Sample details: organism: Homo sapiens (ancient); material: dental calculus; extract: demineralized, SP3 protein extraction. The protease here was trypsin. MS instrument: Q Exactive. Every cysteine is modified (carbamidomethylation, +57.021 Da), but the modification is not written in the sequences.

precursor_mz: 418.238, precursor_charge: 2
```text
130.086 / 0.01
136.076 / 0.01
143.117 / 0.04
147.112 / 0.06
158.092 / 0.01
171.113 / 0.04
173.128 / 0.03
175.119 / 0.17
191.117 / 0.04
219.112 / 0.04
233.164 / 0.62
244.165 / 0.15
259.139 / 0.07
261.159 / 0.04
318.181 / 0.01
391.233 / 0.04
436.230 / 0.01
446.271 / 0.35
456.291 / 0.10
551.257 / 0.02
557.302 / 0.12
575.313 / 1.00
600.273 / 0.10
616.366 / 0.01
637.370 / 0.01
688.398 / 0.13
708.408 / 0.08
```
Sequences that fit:
#1 FLEKGNK (0.99)
PTMs: none
Calculated monoisotopic mass: 834.4600 Da
Intensity explained: 70%
Backbone bonds with an ion: 5 of 6
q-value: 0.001
Observed mass: 834.461 Da
Order taken from the database: K4-G5
Peak annotations: 130.09 [y1-NH3]; 147.11 [y1]; 233.16 [a2]; 261.16 [b2]; 446.27 [y4]; 557.30 [b5-H2O]; 575.31 [b5]; 688.40 [y6]